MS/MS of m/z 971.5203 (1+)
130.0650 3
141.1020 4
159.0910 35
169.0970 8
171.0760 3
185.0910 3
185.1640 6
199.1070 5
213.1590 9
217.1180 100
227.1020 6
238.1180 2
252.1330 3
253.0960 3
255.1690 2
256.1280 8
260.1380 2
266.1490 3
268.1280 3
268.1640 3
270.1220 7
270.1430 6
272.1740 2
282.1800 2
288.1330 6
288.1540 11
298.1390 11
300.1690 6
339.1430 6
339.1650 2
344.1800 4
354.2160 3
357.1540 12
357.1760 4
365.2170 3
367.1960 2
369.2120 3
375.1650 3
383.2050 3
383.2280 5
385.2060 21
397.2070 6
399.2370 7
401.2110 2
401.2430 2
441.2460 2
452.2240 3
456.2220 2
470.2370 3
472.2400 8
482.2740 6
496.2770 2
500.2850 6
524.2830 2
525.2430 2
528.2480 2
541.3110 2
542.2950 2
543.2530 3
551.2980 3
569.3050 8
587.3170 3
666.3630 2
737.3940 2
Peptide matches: {"VLWTSPAPT": "99%"}
Modifications: none
Mass error: +0.7 ppm
Bond coverage: 6 of 8
From protein: C-C motif chemokine 19 (CCL19, Q99731)
Fragment ions:
ion	m/z
y2 +PT	217.1180
y3 +A	288.1540
y4 +P	385.2060
y5 +S	472.2400
b2 +VL	213.1590
b3 +W	399.2370
b4 +T	500.2850
b5 +S	587.3170
y2-18	199.1070
y3-18	270.1430
y4-18	367.1960
b4-18	482.2740
b5-18	569.3050
b6-18	666.3630
b7-18	737.3940
a2	185.1640
int. PA-28	141.1020
int. PA	169.0970
int. SP	185.0910
int. SPA-18	238.1180
int. SPA	256.1280
int. WT-28	260.1380
int. PAP	266.1490
int. WT-18	270.1220
int. LW-28	272.1740
int. WT	288.1330
int. LW	300.1690
int. WTS-18	357.1540
int. TSPA	357.1760
int. WTS	375.1650
W immonium	159.0910

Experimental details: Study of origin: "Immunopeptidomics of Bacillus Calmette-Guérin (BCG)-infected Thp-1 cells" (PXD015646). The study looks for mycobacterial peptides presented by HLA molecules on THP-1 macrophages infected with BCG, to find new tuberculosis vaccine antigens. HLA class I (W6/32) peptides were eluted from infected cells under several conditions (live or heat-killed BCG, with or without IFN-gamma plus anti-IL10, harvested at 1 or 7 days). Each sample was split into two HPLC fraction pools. Conditions of this sample: organism: Homo sapiens infected with Mycobacterium bovis BCG; strain: THP-1; material: macrophage-like cells (PMA-differentiated); treatment: infection with BCG-GFP; extract: HLA class I-bound peptides (W6/32 immunoprecipitation); fraction: pooled odd HPLC fractions. The peptides under study were measured in the absence of a protease digestion step. The instrument in this experiment was Orbitrap Fusion Lumos.